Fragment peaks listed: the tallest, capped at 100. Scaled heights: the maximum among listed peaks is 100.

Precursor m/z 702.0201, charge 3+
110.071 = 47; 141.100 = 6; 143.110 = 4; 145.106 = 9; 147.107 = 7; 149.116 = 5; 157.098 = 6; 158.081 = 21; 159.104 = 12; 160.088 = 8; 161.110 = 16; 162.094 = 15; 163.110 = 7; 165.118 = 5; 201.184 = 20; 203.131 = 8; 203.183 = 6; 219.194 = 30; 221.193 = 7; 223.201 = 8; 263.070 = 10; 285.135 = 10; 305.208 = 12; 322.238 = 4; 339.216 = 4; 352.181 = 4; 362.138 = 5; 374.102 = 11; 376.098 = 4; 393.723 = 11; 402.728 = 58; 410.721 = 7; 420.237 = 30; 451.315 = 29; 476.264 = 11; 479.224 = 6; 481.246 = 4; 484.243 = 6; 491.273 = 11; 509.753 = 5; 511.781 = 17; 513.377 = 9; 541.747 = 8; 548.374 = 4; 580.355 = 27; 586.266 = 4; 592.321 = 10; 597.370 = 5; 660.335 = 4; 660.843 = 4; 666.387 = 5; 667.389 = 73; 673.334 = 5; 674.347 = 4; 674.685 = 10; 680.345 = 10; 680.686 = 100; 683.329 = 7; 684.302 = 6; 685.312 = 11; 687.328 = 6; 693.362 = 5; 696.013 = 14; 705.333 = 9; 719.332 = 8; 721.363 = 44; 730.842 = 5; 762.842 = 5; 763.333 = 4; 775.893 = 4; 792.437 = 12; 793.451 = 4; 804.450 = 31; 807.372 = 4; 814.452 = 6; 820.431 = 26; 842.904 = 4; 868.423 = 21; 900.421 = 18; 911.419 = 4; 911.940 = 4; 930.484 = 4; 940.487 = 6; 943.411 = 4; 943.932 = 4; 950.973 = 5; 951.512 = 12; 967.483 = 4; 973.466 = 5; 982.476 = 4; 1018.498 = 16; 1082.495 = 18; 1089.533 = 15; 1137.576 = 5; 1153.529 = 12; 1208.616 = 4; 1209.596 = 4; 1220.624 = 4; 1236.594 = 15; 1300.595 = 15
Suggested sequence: [iTRAQ8plex]-DATEVM[Oxidation]DAFHSEK[iTRAQ8plex] (confidence 99%)
Modified residues: an iTRAQ 8-plex tag on the N-terminus, oxidation on M6 and an iTRAQ 8-plex tag on K13 | Chemical formula: C76[13C]14H142N22[15N]2O31S | Theoretical neutral mass: 2103.0404 Da | Bond coverage: 12 of 12 | Source protein: Cytochrome b5 heme-binding domain-containing protein (PHATRDRAFT_50443, B7GE50) | Protein positions: 118-130 | Species: Phaeodactylum tricornutum
Peak annotations:
parent-CH4SO+++	680.686
y_3+	667.389
y_4++	402.728
imm. H	110.071
b_4+	721.363
y_4+	804.450
b_1+	420.237
y_1+	451.315
y_2+	580.355
b_5+	820.431
b_7+	1082.495
y_6++	511.781
b_7-CH4SO+	1018.498
b_9-CH4SO+	1236.594
b_8-CH4SO+	1089.533
b_9+	1300.595
parent-H2O+++	696.013
b_8+	1153.529
y_5+	951.512
a_5+	792.437
y_4-H2O++	393.723
y_5++	476.264
b_2+	491.273
b_3+	592.321
M[Oxidation]D internal	263.070
FH internal	285.135
b_10++	719.332
b_11++	762.842
VM[Oxidation]D internal	362.138
y_7+	1137.576
y_12++	842.904

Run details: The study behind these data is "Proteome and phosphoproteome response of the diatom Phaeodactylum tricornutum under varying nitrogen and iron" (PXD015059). The sample derives from Phaeodactylum tricornutum. The sample: material: cells. Protease used: trypsin. Spectra were acquired on LTQ Orbitrap Velos.